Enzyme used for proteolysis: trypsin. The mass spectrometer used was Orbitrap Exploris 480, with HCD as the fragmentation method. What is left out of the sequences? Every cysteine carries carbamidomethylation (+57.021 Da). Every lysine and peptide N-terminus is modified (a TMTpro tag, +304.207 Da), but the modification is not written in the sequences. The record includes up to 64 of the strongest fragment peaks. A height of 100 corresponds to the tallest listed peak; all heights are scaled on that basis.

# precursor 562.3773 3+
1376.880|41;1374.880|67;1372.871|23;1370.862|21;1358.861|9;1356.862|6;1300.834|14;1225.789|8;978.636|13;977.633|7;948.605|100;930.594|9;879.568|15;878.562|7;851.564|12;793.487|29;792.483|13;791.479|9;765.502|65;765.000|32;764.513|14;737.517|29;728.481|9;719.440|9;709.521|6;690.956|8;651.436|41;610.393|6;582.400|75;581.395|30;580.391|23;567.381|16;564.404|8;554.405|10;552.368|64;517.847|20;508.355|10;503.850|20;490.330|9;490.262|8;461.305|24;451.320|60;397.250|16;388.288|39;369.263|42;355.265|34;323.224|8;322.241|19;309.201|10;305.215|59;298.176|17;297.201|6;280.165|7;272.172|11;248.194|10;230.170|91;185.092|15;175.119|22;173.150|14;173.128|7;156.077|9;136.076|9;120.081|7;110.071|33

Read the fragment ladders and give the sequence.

Since the precursor at m/z 562.3773 has charge 3+, its neutral mass is 1684.110 Da.

y series, C-terminal end first, starting from the mass of water plus a proton (19.018):
y1 451.320: +432.302 = K(+304.21)
y2 552.368: +101.048 = T
y3 651.436: +99.068 = V
y4 764.513: +113.077 = L/I
y6 948.605: +184.092 = a gap that fits P + S (order open)
The last y ion falls 736.51 short of MH+, which corresponds to K(+304.21) with the terminal +304.21

What the steps support is K[184.092]LVTK; they leave the rest open. L is written for L/I.

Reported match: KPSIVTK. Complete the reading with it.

The gap of 184.092 is PS, calculated 184.085.
Calculated mass 1684.107 Da; observed 1684.110 Da.

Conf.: very high, 99%
Matched peaks: 451.32 [y1+], 552.37 [y2+], 651.44 [y3+], 764.51 [y4+], 948.61 [y6+], 737.52 [b1+], 369.26 [b1++], 461.31 [b3++], 517.85 [b4++], 567.38 [b5++], 930.59 [y6-H2O+], 709.52 [a1+], 280.17 [int PSI-H2O], 298.18 [int PSI], 305.22 [tag ion]